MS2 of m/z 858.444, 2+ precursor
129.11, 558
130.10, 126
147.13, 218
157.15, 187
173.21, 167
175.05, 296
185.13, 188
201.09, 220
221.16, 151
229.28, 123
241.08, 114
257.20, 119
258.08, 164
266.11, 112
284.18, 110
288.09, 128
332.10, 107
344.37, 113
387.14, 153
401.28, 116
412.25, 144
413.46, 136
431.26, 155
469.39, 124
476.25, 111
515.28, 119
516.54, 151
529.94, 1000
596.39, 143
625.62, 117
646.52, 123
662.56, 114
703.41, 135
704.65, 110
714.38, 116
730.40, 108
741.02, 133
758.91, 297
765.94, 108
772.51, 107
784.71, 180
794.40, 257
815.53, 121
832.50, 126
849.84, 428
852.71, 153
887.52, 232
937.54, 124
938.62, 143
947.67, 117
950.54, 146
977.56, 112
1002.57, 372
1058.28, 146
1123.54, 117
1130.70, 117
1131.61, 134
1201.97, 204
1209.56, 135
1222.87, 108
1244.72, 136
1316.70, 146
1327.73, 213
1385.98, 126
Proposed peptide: KAAEDAKDDIEELLR (0.99)
Formula: C72H122N20O28
Matched intensity: 26%
Cleavages seen: 11 of 14
Taxon: Mycolicibacterium smegmatis
Observed mass: 1714.873 Da
Residues the ladder does not order: A3-E4, I10-E12
Fragment matches:
157.15: y(1)-H2O
175.05: y(1)
288.09: y(2)
401.28: y(3)
515.28: b(5)
714.38: b(7)
758.91: y(13)²⁺
772.51: y(6)
794.40: y(14)²⁺
849.84: p-H2O²⁺
887.52: y(7)
1002.57: y(8)
1130.70: y(9)
1316.70: y(11)

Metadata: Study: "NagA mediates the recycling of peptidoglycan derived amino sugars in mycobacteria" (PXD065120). The analysed material came from Mycolicibacterium smegmatis. The sample: material: whole cells; medium: Middlebrook 7H9; time: mid-exponential phase (OD600 0.8); genotype: wild type. Digestion protease: trypsin. What were the spectra measured on? Orbitrap Fusion. Low-resolution MS/MS; allow 0.5 m/z on fragment masses.